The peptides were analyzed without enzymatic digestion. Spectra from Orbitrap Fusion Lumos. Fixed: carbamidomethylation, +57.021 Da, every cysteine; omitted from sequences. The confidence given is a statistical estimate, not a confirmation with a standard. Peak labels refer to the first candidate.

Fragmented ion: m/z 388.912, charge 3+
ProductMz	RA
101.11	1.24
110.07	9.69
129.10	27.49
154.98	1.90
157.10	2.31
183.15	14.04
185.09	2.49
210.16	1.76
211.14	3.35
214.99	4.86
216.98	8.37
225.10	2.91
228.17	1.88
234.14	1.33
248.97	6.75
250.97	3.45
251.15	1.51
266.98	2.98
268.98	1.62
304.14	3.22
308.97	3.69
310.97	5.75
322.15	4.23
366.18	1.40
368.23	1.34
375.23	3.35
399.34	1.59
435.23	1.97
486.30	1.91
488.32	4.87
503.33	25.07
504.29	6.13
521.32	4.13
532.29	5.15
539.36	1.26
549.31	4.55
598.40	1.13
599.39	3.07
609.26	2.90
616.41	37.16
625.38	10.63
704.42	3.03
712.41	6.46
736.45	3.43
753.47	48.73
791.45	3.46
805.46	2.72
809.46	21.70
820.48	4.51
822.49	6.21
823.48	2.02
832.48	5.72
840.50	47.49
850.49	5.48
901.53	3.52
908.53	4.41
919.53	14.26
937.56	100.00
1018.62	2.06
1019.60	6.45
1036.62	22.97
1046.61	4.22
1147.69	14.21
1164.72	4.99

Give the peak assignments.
[(937.56, "y8"), (753.47, "y6"), (840.50, "y7"), (616.41, "y5"), (129.10, "y1-H2O"), (503.33, "y4"), (1036.62, "y9"), (110.07, "imm(H)"), (1019.60, "y9-NH3"), (822.49, "y7-H2O"), (532.29, "b5-NH3"), (1164.72, "precursor"), (549.31, "b5"), (322.15, "PSH internal"), (521.32, "a5"), (736.45, "y6-NH3"), (211.14, "b2-NH3"), (304.14, "PSH-H2O internal"), (599.39, "y5-NH3"), (704.42, "PSHLLR internal"), (225.10, "SH internal"), (185.09, "PS internal"), (157.10, "PS-CO internal"), (1018.62, "b9"), (823.48, "y7-NH3"), (435.23, "PSHL internal"), (486.30, "y4-NH3"), (228.17, "b2"), (210.16, "b2-H2O"), (251.15, "HL internal"), (368.23, "y6-H2O++"), (234.14, "y2"), (101.11, "a1"), (598.40, "y5-H2O")]

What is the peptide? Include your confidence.
KVPSHLLRSK (confident)

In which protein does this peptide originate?
Double-stranded RNA-specific editase 1 (ADARB1, P78563), residues 682 to 691.

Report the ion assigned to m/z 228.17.
m/z 228.17, ion b2, the first 2 residues (KV), charge 1+.

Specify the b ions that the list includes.
b2, b5 and b9.

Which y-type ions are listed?
y2, y4, y5, y6, y7, y8 and y9.